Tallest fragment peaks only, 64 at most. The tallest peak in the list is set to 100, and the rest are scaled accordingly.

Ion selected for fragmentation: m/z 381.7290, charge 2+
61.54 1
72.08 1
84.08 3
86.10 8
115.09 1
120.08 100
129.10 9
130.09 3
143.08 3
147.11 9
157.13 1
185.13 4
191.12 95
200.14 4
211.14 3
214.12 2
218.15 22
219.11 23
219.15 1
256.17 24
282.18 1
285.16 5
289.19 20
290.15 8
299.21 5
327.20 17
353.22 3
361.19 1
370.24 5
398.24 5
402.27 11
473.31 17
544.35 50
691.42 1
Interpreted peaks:
- 84.08: imm(K-NH3)
- 86.10: imm(L/I)
- 115.09: int. AA-CO
- 120.08: imm(F)
- 129.10: y1-H2O
- 130.09: y1-NH3
- 143.08: int. AA
- 147.11: y1
- 157.13: int. AL-CO
- 185.13: int. AL
- 191.12: a2
- 200.14: y2-H2O
- 218.15: y2
- 219.11: b2
- 256.17: int. AAL
- 289.19: y3
- 290.15: b3
- 327.20: int. AALA
- 361.19: b4
- 402.27: y4
- 473.31: y5
- 544.35: y6
- 691.42: y7
Candidate peptides: {"AFAALAAK": "99%"}
Calculated mass: 761.4436 Da; Error: -0.2 ppm; Intensity explained: 93%; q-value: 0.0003; Protein: Uncharacterized protein (BJF96_g5761, A0A2J8F5Z6); Species: Verticillium dahliae

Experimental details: The origin of the sample is Verticillium dahliae JR2. Sample conditions: strain: JR2; material: mycelium; medium: potato dextrose medium; time: 72 h growth; extract: GFP-Trap affinity pull-down. Proteins were digested with trypsin. Data were collected on Q Exactive HF. Note that fragments of known charge are reported as if singly charged.